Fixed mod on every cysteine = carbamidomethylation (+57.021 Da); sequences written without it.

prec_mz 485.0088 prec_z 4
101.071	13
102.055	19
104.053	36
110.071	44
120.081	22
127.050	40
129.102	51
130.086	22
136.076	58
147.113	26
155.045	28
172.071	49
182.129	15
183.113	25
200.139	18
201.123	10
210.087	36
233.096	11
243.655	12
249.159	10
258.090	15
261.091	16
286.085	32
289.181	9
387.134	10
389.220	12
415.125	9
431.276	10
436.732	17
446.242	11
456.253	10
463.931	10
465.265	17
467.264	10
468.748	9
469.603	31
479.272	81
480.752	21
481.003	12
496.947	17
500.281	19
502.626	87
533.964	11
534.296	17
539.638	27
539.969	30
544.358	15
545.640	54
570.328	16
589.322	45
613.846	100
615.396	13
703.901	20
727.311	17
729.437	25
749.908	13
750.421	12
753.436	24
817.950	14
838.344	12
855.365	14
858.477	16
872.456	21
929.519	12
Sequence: GNMEVARIHAENAIRQK
Match probability: 0.99
Theoretical neutral mass: 1936.0061 Da | Cleavages seen: 11 of 16 | Protein match: Charged multivesicular body protein 1b (CHMP1B, Q7LBR1) | Location: 43-59 | Species: Homo sapiens | Precursor neutral mass: 1936.006 Da | Order not shown by the fragments: G1-N2, A6-H9, R15-Q16
Annotated peaks: 502.626 is y13^3 | 545.640 is y14^3 | 129.102 is y1-18 | 172.071 is b2 | 589.322 is y15^3 | 110.071 is imm H | 104.053 is imm M | 286.085 is b3-17 | 469.603 is y12^3 | 155.045 is b2-17 | 147.113 is y1 | 729.437 is y6 | 753.436 is y13^2 | 130.086 is y1-17 | 480.752 is prec-17^4 | 703.901 is y12^2 | 102.055 is imm E | 465.265 is y8^2 | 858.477 is y7 | 261.091 is ME internal | 544.358 is y4 | 817.950 is y14^2 | 615.396 is y5 | 101.071 is imm Q | 481.003 is prec-17^4+i | 929.519 is y8 | 233.096 is ME-28 internal | 431.276 is y3 | 456.253 is y8-18^2 | 415.125 is b4-17

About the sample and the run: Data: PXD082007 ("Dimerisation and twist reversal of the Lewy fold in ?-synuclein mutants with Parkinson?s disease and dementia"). The biological source of the sample is Homo sapiens. Recorded for this sample: material: brain; extract: sarkosyl-insoluble fraction; method: label-free LC-MS/MS, Q Exactive Plus. The proteins were cleaved with trypsin. Fragmentation used: HCD.